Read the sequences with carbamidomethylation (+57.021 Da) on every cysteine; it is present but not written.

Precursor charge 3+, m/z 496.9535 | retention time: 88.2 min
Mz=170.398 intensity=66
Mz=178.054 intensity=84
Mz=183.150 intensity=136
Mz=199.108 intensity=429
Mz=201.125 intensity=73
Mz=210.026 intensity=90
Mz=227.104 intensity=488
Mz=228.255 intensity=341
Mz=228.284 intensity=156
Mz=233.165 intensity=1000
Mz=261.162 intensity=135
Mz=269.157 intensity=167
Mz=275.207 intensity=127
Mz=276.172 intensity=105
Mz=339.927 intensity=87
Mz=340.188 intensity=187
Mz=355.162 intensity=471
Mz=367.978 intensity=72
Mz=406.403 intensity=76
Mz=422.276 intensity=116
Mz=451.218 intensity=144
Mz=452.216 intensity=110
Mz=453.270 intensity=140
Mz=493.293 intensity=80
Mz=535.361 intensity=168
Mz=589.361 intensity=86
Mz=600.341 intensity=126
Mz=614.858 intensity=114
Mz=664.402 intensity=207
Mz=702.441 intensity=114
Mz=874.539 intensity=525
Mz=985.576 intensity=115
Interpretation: FLPEQPIELFKK
How sure: almost certain
Modifications: none
Chemical formula: C73H113N15O18
Precursor error: -0.1 ppm
Share of listed intensity explained: 71%
Backbone bonds with an ion: 6 of 11
From protein: Transferrin-like domain-containing protein (DBV15_07939, A0A4S2KWE0)
Protein positions: 1856-1867
Measured neutral mass: 1487.839 Da
Peak labels: y2 = 275.207, y3 = 422.276, y4 = 535.361, y5 = 664.402, y7 = 874.539, b2 = 261.162, y8-NH3 = 985.576, y8-NH3++ = 493.293, a2 = 233.165, PE-CO internal = 199.108, PE internal = 227.104, FK internal = 276.172, LPE internal = 340.188, PEQ internal = 355.162, PEQP internal = 452.216, PIEL internal = 453.270, PIELF internal = 600.341

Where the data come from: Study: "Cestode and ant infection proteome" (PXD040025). Sample species: Temnothorax nylanderi. Proteins were subjected to digestion with trypsin. Acquisition details: instrument Q Exactive HF, fragmentation HCD.